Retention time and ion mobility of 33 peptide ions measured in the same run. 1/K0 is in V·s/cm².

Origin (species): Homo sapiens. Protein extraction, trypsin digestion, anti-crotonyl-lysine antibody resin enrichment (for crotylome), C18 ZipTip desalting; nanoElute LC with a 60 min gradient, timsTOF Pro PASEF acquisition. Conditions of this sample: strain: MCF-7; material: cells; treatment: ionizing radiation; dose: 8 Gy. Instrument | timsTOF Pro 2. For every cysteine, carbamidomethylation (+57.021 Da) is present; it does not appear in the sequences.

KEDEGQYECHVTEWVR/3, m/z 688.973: 23.2 min, 1/K0 0.886
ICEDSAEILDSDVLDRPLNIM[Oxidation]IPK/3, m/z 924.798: 73.9 min, 1/K0 1.024
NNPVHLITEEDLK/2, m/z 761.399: 31.2 min, 1/K0 1.048
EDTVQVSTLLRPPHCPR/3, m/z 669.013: 32.6 min, 1/K0 0.912
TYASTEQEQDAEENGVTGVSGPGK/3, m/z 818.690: 19.7 min, 1/K0 1.024
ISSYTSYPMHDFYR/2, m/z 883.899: 34.2 min, 1/K0 1.158
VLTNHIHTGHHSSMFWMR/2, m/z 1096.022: 18.9 min, 1/K0 1.243
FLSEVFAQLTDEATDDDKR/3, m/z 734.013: 69.6 min, 1/K0 0.913
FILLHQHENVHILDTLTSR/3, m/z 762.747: 46.6 min, 1/K0 0.971
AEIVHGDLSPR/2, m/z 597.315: 10.8 min, 1/K0 0.979
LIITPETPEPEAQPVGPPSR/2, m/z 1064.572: 44.9 min, 1/K0 1.188
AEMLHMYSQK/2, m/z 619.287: 12.0 min, 1/K0 0.918
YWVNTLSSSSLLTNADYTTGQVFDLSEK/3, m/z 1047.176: 80.6 min, 1/K0 1.096
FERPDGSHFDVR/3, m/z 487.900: 13.9 min, 1/K0 0.838
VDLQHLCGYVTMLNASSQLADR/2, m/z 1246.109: 69.8 min, 1/K0 1.333
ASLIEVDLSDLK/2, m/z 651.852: 62.1 min, 1/K0 0.961
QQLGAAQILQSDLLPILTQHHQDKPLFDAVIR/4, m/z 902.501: 79.6 min, 1/K0 1.074
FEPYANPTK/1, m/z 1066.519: 12.4 min, 1/K0 1.127
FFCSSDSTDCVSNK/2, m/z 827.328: 16.2 min, 1/K0 1.052
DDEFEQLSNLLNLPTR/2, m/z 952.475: 82.8 min, 1/K0 1.162
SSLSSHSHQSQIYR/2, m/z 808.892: 3.7 min, 1/K0 1.041
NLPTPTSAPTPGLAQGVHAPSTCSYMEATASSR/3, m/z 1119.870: 46.6 min, 1/K0 1.111
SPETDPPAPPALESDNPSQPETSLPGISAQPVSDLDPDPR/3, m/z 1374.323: 67.3 min, 1/K0 1.150
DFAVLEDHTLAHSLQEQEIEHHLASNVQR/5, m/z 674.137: 50.4 min, 1/K0 0.946
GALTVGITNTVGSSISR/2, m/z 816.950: 43.3 min, 1/K0 1.047
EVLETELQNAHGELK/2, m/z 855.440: 29.5 min, 1/K0 1.148
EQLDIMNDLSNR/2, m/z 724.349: 44.5 min, 1/K0 1.006
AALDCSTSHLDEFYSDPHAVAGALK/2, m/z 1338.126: 46.9 min, 1/K0 1.355
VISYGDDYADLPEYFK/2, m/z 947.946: 63.2 min, 1/K0 1.164
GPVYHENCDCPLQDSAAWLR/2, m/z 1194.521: 44.3 min, 1/K0 1.256
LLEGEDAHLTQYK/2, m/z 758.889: 21.7 min, 1/K0 1.099
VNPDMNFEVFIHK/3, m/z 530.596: 50.5 min, 1/K0 0.840
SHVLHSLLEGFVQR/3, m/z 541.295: 40.2 min, 1/K0 0.830